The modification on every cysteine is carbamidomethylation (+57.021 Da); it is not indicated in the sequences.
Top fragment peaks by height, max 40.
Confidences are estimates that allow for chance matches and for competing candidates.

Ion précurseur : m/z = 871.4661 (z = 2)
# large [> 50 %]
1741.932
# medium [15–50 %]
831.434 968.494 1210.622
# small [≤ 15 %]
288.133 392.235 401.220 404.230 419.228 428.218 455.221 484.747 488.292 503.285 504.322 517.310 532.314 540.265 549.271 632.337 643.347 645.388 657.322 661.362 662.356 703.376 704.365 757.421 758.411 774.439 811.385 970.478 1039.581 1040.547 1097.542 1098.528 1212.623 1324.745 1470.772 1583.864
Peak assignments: none
ID: not identified

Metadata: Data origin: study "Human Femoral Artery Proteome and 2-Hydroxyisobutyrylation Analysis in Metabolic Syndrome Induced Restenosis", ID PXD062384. Sample species: Homo sapiens. Proteolytic enzyme: trypsin. Source instrument: timsTOF Pro. Fragment m/z values are singly charged equivalents where a charge could be assigned, and as recorded otherwise.